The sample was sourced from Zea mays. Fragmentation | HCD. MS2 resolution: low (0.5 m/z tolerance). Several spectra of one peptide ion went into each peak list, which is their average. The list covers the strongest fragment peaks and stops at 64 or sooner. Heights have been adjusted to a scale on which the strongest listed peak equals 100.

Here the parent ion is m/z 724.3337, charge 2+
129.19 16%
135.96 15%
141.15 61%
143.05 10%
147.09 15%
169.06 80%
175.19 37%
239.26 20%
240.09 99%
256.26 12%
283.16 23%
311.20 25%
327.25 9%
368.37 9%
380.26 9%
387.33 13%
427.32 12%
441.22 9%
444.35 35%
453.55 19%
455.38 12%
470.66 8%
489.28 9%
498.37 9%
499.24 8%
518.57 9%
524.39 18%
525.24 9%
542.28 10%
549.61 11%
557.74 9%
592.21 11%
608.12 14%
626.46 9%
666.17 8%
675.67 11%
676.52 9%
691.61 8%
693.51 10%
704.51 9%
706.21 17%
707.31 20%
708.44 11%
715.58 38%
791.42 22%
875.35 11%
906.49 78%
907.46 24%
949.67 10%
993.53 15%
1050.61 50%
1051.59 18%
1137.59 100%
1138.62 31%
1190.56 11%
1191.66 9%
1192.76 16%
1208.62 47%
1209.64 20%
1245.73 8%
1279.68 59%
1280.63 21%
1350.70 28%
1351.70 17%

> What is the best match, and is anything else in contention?
PAAASGSPW[Oxidation]YGPDR, probability 0.99

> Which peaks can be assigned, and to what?
y1 = 175.19 | y3 = 387.33 | y4 = 444.35 | y7 = 906.49 | y8 = 993.53 | y9 = 1050.61 | y10 = 1137.59 | y11 = 1208.62 | y12 = 1279.68 | y13 = 1350.70 | b2 = 169.06 | b3 = 240.09 | b4 = 311.20 | b6 = 455.38 | b7 = 542.28 | y6-18 = 791.42 | y11-18 = 1190.56 | b5-18 = 380.26 | b7-18 = 524.39 | a2 = 141.15 | a6 or y4-17 = 427.32 | prec-18^2 = 715.58 | y7 M+1 = 907.46 | y9 M+1 = 1051.59 | y10 M+1 = 1138.62 | y11-18 M+1 = 1191.66 | y11 M+1 = 1209.64 | y12 M+1 = 1280.63 | y13 M+1 = 1351.70

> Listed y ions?
y1, y3, y4, y7, y8, y9, y10, y11, y12 and y13.

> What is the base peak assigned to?
The identity of the m/z 1137.59 peak is y10: the last 10 residues (SGSPWYGPDR), charge 1+.

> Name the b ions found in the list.
b2, b3, b4, b6 and b7.

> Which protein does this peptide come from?
Chlorophyll a-b binding protein, chloroplastic (P06671), residues 41 to 54.